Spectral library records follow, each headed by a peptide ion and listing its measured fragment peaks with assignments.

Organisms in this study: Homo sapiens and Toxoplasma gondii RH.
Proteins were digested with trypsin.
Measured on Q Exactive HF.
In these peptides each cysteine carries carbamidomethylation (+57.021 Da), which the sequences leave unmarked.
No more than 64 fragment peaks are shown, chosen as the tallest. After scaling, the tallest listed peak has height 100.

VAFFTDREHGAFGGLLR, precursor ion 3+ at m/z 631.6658
120.081 15 F immonium
129.103 7
136.076 9
159.092 11
175.120 10 y1
233.166 5
261.160 6
272.173 5
429.213 4
436.231 7
438.272 7
446.237 35
469.314 5
502.259 7
524.250 9
540.824 16
545.305 5
565.272 23
576.295 5
601.366 7
606.834 7 y11²⁺
607.328 11
615.310 8
617.293 14
621.299 6
624.316 12
639.315 8
644.383 6
662.403 9 y6
664.344 22 y12²⁺
664.855 5
687.309 33
696.332 5
700.403 37
708.349 8
714.868 52 y13²⁺
716.364 16
726.376 6
731.386 41
751.376 53
758.381 10
773.397 6
778.391 7
786.376 28
788.406 60 y14²⁺
790.455 15 y8
795.404 25
810.433 22
814.408 12
817.413 26
824.387 7
834.450 69
845.427 58
853.430 12 y15-NH3²⁺
861.939 100 y15²⁺
882.543 21
897.460 81 y16²⁺
905.483 34
937.469 32
958.472 12
1004.549 26
1025.612 39
1031.502 21
1126.611 61
Certainty: 0.99

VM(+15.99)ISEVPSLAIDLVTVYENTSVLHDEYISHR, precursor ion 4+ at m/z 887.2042
120.081 1
166.087 2
175.119 2 y1
201.124 1 internal-IS
229.119 1 internal-EV
247.111 3 b2
280.167 1
293.113 1 internal-YE
300.156 1 internal-AID
305.858 1
326.172 2 internal-EVP
342.201 1 internal-IDL
360.193 2 b3
369.214 3 internal-PSLA
387.201 1
399.212 5 y3
411.221 2
421.210 2
429.235 4 internal-ISEV
438.236 2
445.172 1
463.181 2
477.752 9
482.295 2 internal-PSLAI
486.757 3
510.288 2
512.291 3 y4
522.274 9
558.259 3 b5-H2O
576.271 7 b5
597.325 20 internal-PSLAID
611.338 4 b6-CH4SO
647.339 4 a6
657.331 6 b6-H2O
675.342 43 b6
703.410 3
710.415 4
777.386 4 y13-NH3²⁺
779.978 3
785.886 18 y13²⁺
804.399 16 y6
809.477 5
841.405 26 b8-H2O
850.401 17 y14²⁺
852.823 12
859.414 21 b8
868.857 6
919.433 30 y7
923.441 5 y15-NH3²⁺
931.937 92 y15²⁺
952.489 6
973.492 8
981.467 39 y16²⁺
1023.481 28 y17-NH3²⁺
1031.991 100 y17²⁺
1043.543 27 b10
1056.485 87 y8
1073.031 12 y18-NH3²⁺
1081.506 20
1087.490 8
1169.569 82 y9
1195.579 25 y20²⁺
1268.621 32 y10
1355.681 35 y11
Certainty: 0.99

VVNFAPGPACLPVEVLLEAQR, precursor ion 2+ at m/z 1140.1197
313.189 2 b3
323.173 1 internal-APGP
333.157 2 internal-NFA
374.217 1 y3
432.226 2 internal-VNFA
483.202 1 internal-PGPAC
568.293 1
596.288 3 internal-PGPACL
729.429 2 y6
783.383 1
791.346 1
828.486 3 y7
874.972 22 y16²⁺
910.473 1 y17²⁺
921.428 2
1133.554 3
1153.660 51 y10
1266.733 10 y11
1281.610 2
1426.753 10 y12
1594.852 12 y14
1748.937 100 y16
Certainty: 0.99

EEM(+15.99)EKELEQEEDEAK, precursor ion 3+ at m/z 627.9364
102.056 5 a1
129.103 16 y1-H2O
175.119 8
218.151 9 y2
241.082 9 b2-H2O
245.077 5 internal-ED
329.184 6 y3-H2O
347.192 7 y3
356.110 6
388.117 18 b3-H2O
462.224 20 y4
485.151 6
487.290 24
509.238 6
517.162 7 b4-H2O
532.260 6
557.821 31
563.265 9
565.309 5
573.249 12 y5-H2O
579.783 24
584.260 6
591.262 45 y5
599.279 10
602.305 8
609.253 7
610.795 14
638.285 14
645.260 12 b5-H2O
652.301 12
661.322 6
664.301 13
690.342 8
692.296 15
702.291 17 y6-H2O
707.378 100
710.301 23
714.367 7
720.306 68 y6
728.315 13 b6-CH4SO
734.304 7
741.356 9
756.295 22
768.364 9
774.298 79 b6-H2O
784.904 22
803.367 10
812.849 21
819.955 35
823.378 10
831.338 75 y7-NH3
845.459 9
848.368 52 y7
869.405 11
876.386 98
887.385 54 b7-H2O
903.994 15
907.408 10
942.373 35
947.502 13
952.425 14
960.402 10
977.409 38 y8
1061.509 20
Certainty: 0.99